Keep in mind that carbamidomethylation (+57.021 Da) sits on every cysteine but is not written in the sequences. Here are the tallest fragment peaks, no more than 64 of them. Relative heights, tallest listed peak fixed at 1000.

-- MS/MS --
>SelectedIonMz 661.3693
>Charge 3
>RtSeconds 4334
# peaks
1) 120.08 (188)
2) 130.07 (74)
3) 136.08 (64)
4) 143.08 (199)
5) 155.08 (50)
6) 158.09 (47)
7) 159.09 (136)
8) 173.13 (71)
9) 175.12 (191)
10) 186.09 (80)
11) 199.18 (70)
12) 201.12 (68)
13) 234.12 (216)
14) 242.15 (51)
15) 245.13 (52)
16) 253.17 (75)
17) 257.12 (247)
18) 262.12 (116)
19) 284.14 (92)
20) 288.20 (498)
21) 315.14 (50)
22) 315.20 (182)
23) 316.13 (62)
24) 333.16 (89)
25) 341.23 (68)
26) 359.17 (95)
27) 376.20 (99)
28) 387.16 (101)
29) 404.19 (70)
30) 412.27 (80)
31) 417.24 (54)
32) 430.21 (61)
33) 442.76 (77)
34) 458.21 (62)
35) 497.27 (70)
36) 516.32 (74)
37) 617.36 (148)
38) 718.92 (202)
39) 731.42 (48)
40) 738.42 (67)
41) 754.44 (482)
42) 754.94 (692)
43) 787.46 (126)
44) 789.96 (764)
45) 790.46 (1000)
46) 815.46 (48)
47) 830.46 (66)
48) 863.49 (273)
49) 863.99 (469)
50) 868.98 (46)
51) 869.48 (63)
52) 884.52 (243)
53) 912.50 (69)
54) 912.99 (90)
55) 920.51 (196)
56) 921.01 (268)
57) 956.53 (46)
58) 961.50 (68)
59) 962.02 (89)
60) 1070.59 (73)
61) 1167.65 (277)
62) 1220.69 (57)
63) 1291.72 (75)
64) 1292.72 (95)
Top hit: AANFAALRPWPGLTVEIR [99%]
Modified residues: none
Theoretical neutral mass: 1981.0898 Da
Share of listed intensity explained: 82%
Organism: Mycobacterium tuberculosis
Measured neutral mass: 1981.086 Da
Order not shown by the fragments: L7-R8, G12-L13
Explained peaks: Imm-F at 120.08, b2 at 143.08, PG internal at 155.08, y1-17 at 158.09, Imm-W at 159.09, TV-28 internal at 173.13, y1 at 175.12, AN internal at 186.09, TV internal at 201.12, NF-28 internal at 234.12, b3 at 257.12, NF internal at 262.12, PW internal at 284.14, y2 at 288.20, ANF internal at 333.16, ALR internal at 341.23, a4 at 376.20, b4-17 at 387.16, b4 at 404.19, AALR internal at 412.27, y3 at 417.24, y8(2+) at 442.76, b5-17 at 458.21, y4 at 516.32, y5 at 617.36, y12(2+) at 718.92, y13(2+) at 754.44, y13(2+) M+1 at 754.94, y7 at 787.46, y14(2+) at 789.96, y14(2+) M+1 at 790.46, b8 at 815.46, y15(2+) at 863.49, y15(2+) M+1 at 863.99, y8 at 884.52, b9 at 912.50, y16(2+) at 920.51, y16(2+) M+1 at 921.01, y10 at 1167.65

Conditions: Taxonomy: Mycobacterium tuberculosis TBR27. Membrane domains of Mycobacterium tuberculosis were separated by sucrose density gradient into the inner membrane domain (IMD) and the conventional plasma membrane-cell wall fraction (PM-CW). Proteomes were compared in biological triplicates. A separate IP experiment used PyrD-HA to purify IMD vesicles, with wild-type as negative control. The sample: material: inner membrane domain fraction; medium: Middlebrook 7H9 with OADC. Proteins were cut into peptides with trypsin. Spectra from Q Exactive.